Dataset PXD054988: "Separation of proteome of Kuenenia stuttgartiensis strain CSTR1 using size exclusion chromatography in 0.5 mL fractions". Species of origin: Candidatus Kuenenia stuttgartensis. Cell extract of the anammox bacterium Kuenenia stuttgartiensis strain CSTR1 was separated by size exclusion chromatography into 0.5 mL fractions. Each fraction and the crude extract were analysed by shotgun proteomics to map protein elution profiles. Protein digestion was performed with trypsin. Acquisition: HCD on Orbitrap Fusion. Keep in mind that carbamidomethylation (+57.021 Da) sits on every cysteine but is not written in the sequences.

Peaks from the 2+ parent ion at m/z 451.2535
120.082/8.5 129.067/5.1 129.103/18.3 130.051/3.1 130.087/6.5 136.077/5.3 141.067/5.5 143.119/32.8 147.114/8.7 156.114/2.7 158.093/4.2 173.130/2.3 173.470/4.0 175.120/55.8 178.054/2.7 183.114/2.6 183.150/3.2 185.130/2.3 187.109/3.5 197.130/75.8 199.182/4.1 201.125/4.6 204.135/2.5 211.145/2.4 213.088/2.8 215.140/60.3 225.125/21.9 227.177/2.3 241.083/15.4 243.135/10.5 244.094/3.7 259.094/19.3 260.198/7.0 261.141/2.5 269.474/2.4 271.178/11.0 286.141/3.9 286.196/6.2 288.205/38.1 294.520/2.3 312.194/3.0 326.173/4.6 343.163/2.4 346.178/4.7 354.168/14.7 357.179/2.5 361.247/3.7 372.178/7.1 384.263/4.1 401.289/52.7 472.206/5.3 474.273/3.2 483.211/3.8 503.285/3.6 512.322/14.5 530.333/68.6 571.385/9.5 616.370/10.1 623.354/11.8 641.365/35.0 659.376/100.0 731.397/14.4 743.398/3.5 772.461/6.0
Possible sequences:
1) ELEELIR (0.99)
Modifications: none
Formula: C39H68N10O14
Calculated mass: 900.4916 Da
Explained intensity: 64%
Cleavages seen: 6 of 6
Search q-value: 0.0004
Protein match: Protein-arginine kinase (mcsB, Q1Q1E9)
Neutral mass: 900.492 Da
Stretches of unproven order: none
Interpreted peaks:
158.093	y1-NH3
175.120	y1
199.182	int. LI-CO
215.140	a2
225.125	b2-H2O
227.177	int. LI
241.083	int. EE-H2O
243.135	b2
259.094	int. EE
271.178	y2-NH3
288.205	y2
354.168	b3-H2O
372.178	b3
384.263	y3-NH3
401.289	y3
483.211	b4-H2O
512.322	y4-H2O
530.333	y4
641.365	y5-H2O
659.376	y5
772.461	y6